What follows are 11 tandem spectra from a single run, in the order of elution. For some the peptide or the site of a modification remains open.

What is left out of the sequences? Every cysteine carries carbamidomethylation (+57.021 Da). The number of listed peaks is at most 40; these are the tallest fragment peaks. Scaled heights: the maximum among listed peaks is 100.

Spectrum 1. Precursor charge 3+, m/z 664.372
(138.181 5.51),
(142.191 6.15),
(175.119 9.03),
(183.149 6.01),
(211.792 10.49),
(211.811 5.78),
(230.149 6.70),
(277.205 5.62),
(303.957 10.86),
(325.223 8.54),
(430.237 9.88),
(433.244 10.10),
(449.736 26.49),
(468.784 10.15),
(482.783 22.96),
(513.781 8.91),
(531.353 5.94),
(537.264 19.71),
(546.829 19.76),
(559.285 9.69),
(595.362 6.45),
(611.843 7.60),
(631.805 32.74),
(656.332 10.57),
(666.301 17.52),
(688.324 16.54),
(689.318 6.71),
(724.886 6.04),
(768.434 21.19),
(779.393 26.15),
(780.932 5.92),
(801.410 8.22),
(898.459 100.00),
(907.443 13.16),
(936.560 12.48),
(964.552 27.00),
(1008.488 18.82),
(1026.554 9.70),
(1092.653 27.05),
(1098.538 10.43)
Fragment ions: none made
Interpretation: no confident match

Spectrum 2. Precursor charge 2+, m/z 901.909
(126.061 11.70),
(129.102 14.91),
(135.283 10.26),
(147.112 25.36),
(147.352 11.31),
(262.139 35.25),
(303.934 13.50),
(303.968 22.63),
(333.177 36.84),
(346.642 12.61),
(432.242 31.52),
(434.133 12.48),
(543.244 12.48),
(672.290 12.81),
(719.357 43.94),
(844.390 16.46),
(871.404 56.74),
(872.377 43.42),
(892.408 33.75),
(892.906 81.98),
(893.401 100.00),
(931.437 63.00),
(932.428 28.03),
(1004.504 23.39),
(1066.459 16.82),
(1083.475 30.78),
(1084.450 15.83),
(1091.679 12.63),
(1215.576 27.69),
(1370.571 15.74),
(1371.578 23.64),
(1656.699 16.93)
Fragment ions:
y1-H2O	129.102
y1	147.112
y2	262.139
y3	333.177
y4	432.242
b4	543.244
b5	672.290
y7	719.357
b7	872.377
p-H2O²⁺	892.906
p-NH3²⁺	893.401
y9	931.437
b9-H2O	1066.459
b9	1084.450
b12	1371.578
b15	1656.699
Interpretation: QREEQ(+0.98)AEPDGTEVADK 0.90 / Q(+0.98)REEQAEPDGTEVADK 0.10

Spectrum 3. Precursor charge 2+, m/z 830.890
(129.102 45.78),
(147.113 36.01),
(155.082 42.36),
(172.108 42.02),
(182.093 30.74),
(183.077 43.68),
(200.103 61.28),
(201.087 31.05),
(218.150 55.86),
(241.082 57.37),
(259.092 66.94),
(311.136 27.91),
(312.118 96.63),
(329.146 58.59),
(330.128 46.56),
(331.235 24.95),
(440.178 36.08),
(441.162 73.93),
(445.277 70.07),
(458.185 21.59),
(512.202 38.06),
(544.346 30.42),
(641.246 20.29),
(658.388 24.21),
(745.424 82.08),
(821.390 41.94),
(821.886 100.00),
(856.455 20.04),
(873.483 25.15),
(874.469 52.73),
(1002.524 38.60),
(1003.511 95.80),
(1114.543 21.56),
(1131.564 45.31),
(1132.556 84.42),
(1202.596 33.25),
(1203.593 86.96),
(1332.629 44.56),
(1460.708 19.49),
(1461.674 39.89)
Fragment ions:
y1-H2O	129.102
y1	147.113
a2	172.108
b2-H2O	182.093
b2-NH3	183.077
b2	200.103
AE internal	201.087
y2	218.150
EE-H2O internal	241.082
EE internal	259.092
b3-H2O	311.136
b3-NH3	312.118
b3	329.146
AEE internal	330.128
y3	331.235
b4-H2O	440.178
b4-NH3	441.162
y4	445.277
b4	458.185
b5-NH3	512.202
y5	544.346
b6-NH3	641.246
y6	658.388
y7	745.424
p-H2O²⁺	821.886
y8-H2O	856.455
y8	874.469
y9	1003.511
y10-H2O	1114.543
y10	1132.556
y11	1203.593
y12	1332.629
y13	1461.674
Interpretation: QAEEAEEQ(+0.98)SNVNLAK 0.65 / QAEEAEEQSNVNLAK selected as M+1 0.15

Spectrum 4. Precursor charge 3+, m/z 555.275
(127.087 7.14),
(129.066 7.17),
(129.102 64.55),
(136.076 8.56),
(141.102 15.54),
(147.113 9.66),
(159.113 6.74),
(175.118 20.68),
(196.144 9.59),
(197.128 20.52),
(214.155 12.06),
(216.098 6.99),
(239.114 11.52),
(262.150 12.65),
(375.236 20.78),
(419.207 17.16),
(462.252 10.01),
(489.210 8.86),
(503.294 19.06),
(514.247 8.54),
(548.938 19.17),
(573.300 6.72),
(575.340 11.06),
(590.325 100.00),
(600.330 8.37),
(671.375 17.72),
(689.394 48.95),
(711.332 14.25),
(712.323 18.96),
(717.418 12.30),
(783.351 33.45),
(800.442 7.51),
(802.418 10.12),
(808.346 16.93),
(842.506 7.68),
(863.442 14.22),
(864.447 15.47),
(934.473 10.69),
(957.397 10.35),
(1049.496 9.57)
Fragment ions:
imm Y	136.076
y1	175.118
b2	239.114
y4	462.252
y5	575.340
Interpretation: THASDEGPYKLMVGR selected as M+3 0.60

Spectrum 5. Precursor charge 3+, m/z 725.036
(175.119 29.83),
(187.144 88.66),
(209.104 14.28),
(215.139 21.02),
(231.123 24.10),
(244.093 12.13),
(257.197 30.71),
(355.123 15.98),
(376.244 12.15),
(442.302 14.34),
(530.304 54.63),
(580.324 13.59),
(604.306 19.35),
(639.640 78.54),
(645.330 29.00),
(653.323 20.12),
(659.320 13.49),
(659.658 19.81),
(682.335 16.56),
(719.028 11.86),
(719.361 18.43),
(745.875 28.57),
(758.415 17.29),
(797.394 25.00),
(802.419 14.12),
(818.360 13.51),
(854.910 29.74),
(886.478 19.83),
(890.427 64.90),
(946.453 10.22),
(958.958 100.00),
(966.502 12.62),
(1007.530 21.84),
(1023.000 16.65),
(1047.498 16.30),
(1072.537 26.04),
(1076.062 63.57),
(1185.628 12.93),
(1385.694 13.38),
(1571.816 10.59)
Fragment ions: none made
Interpretation: none found

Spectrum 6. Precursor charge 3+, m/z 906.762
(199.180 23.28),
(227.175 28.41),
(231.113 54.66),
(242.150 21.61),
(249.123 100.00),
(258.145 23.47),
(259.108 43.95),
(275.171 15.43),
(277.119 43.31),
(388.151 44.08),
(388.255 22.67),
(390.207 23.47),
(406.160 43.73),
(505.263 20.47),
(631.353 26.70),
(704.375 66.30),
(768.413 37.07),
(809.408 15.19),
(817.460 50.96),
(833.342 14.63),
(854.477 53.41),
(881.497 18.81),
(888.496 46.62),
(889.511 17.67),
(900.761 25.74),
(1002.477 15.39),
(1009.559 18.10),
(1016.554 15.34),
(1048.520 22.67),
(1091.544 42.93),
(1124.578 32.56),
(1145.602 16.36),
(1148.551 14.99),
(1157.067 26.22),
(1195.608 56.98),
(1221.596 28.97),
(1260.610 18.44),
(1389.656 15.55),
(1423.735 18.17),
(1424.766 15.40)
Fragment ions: none made
Interpretation: unidentified

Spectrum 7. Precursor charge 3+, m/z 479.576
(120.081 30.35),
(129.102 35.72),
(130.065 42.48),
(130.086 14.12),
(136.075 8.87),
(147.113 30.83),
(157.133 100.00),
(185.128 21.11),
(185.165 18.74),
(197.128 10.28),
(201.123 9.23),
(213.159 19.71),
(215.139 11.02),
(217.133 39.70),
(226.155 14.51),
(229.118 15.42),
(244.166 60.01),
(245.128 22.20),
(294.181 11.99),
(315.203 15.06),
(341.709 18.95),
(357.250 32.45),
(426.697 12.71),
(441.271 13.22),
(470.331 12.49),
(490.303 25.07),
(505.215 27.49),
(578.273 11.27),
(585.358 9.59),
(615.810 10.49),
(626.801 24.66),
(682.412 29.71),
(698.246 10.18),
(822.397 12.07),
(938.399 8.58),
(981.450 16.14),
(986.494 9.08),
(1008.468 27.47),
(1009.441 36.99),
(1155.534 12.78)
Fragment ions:
imm F	120.081
y1-H2O	129.102
y1-NH3	130.086
y1	147.113
a2	157.133
b2	185.128
PF-CO internal	217.133
y2-H2O	226.155
y2	244.166
PF internal	245.128
y3	315.203
y9²⁺	578.273
y10²⁺	626.801
y7	822.397
a8	981.450
y8	1008.468
b8	1009.441
y9	1155.534
Interpretation: ALPFWNEEIAPK + a sodium ion in place of a proton (+21.982 Da) (site open) 0.90

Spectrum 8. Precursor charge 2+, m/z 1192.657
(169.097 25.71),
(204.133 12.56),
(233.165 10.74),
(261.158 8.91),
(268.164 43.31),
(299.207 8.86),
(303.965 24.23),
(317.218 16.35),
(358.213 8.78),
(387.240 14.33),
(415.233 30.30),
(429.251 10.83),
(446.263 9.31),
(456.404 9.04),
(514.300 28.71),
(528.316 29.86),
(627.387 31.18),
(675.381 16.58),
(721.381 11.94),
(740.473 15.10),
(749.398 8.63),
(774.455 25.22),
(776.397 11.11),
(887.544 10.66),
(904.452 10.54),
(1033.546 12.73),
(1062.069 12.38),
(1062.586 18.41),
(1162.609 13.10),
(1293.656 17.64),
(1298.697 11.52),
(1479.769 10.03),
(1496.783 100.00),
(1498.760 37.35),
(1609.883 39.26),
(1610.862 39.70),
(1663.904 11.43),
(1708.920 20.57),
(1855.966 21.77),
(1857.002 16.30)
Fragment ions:
y2	204.133
a2	233.165
b2	261.158
PAV internal	268.164
y3-H2O	299.207
y3	317.218
b3	358.213
FPAV internal	415.233
b4	429.251
y4	446.263
PAVFV internal	514.300
b5	528.316
PAVFVL internal	627.387
b6	675.381
y6	721.381
y13²⁺	749.398
b7	774.455
b8	887.544
y19²⁺	1062.586
y10	1162.609
y13-H2O	1479.769
y14	1610.862
b15	1663.904
y16	1857.002
Interpretation: LFPAVFVLPTHQN(+0.98)VVQFELGK 0.50 / LFPAVFVLPTHQ(+0.98)NVVQFELGK 0.30 / LFPAVFVLPTHQNVVQFELGK selected as M+1 0.15

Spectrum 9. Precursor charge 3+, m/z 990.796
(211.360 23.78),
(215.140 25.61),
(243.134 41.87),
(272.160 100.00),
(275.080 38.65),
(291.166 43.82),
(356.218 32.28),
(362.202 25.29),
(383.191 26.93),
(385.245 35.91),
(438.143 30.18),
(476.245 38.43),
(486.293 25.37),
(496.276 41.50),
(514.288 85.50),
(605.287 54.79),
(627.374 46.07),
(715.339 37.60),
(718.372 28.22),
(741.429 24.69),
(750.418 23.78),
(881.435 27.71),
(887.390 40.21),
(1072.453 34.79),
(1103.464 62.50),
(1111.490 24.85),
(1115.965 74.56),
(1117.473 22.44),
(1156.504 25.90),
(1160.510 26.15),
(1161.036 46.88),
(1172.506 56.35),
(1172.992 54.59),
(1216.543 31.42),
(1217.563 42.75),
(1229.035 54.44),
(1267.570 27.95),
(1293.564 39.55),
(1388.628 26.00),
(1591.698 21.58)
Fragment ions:
LE-CO internal	215.140
LE internal	243.134
b3	272.160
NC internal	275.080
y3	291.166
ILE internal	356.218
y4	362.202
b4	385.245
YNC internal	438.143
y5	476.245
a5	486.293
b5-H2O	496.276
b5	514.288
y6	605.287
b6	627.374
y7	718.372
y8	881.435
y19²⁺	1072.453
y20²⁺	1115.965
y21²⁺	1172.506
y22²⁺	1229.035
y23²⁺	1293.564
Interpretation: SAILEILSSTVEDSGQYNCYIENASGK with a sodium ion in place of a proton (+21.982 Da); the site is not settled 0.40

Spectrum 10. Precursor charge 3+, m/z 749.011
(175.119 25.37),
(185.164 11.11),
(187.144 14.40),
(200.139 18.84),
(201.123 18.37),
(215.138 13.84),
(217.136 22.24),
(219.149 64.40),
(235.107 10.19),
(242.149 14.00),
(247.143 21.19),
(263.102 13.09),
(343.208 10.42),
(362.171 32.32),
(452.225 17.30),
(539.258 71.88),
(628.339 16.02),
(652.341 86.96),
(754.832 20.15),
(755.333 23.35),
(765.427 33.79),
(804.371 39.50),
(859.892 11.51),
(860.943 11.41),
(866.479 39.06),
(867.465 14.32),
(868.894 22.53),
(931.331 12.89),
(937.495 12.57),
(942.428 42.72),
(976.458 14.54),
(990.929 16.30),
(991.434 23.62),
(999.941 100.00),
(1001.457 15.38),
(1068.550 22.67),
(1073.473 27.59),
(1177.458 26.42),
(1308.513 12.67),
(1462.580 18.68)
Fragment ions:
y1	175.119
TL-CO internal	187.144
LS internal	201.123
TL internal	215.138
a2	219.149
FD-CO internal	235.107
b2	247.143
FD internal	263.102
b3	362.171
y3	452.225
y4	539.258
y5	652.341
y13²⁺	754.832
y13²⁺ isotope	755.333
y6	765.427
y14²⁺	804.371
y15-H2O²⁺	859.892
y7	866.479
y15²⁺	868.894
y16²⁺	942.428
y17-H2O²⁺	990.929
y17-NH3²⁺	991.434
y17²⁺	999.941
y9	1068.550
y18²⁺	1073.473
b10	1177.458
b11	1308.513
b13-H2O	1462.580
Interpretation: VFDFEVSSEDMATLLSYNR, carrying a sodium ion in place of a proton (+21.982 Da) at an undetermined site 0.90

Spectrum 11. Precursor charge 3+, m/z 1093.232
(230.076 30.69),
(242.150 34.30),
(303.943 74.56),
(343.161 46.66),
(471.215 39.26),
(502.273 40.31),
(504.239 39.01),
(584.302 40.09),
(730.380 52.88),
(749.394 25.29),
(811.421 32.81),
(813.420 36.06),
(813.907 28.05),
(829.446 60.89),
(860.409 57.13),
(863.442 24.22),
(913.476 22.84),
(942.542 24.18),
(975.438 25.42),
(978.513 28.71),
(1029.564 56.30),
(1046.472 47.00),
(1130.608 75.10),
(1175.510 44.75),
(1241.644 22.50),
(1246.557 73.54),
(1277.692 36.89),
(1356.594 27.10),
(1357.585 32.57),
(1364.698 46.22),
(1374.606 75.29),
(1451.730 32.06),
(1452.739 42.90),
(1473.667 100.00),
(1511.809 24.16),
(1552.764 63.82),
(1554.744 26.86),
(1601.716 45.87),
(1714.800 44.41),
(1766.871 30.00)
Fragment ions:
LDN internal	343.161
y4	502.273
y6	730.380
b15²⁺	813.420
y7	829.446
b17²⁺	913.476
y8	942.542
y9	1029.564
y10	1130.608
y11	1277.692
y12	1364.698
y13	1451.730
y13 isotope	1452.739
y14	1552.764
y16	1766.871
Interpretation: WGKVDGDIRDAAIIDVTSSFTSLVLDNVNR selected as M+1 0.90

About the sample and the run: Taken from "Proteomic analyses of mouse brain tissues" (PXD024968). The sample analysed here came from Mus musculus. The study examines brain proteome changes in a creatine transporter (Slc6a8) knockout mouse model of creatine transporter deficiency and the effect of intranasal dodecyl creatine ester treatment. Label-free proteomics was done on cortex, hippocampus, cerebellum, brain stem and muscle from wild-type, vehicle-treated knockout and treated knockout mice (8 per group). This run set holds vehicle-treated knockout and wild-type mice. The peptides come from proteins digested with trypsin. Acquired on Q Exactive HF with HCD.